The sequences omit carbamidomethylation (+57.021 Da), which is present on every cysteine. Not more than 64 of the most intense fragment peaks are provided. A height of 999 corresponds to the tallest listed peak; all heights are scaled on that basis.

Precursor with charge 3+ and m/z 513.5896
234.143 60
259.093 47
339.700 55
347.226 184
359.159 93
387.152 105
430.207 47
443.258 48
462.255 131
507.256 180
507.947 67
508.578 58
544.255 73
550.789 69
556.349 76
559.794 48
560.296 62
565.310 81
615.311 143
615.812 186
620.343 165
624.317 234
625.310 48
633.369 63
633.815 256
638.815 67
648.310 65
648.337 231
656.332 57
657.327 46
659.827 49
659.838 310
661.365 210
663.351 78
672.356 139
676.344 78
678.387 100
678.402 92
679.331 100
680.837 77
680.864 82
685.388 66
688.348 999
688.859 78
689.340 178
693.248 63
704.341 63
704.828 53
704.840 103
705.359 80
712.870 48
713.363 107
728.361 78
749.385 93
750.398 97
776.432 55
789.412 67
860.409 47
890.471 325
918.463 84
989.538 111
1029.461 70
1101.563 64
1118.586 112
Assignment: YGAEEVNKWDLSK - 0.99
Calculated monoisotopic mass: 1537.7413 Da; Intensity explained: 50%; Cleavages seen: 11 of 12; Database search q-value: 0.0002; Protein: Acetate--CoA ligase (NEF87_005086, A0ABY6HZQ2); Location: 380-392; Taxon: Candidatus Lokiarchaeum; Order not fixed by the main ion series: S12-K13
Peaks accounted for:
  234.14 y2
  259.09 int EE
  347.23 y3
  387.15 int GAEE
  430.21 int KWD
  462.26 y4
  544.26 int NKWD
  550.79 y9-18^2+
  559.79 y9^2+
  560.30 y9^2+ isotope
  615.31 y10-18^2+
  615.81 y10-17^2+
  624.32 y10^2+
  648.34 y5
  659.84 y11^2+
  679.33 y12-18^2+
  688.35 y12^2+
  776.43 y6
  890.47 y7
  989.54 y8
  1101.56 y9-17
  1118.59 y9

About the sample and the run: organism=Candidatus Lokiarchaeum ossiferum. Digestion enzyme: trypsin. MS/MS acquired on timsTOF HT.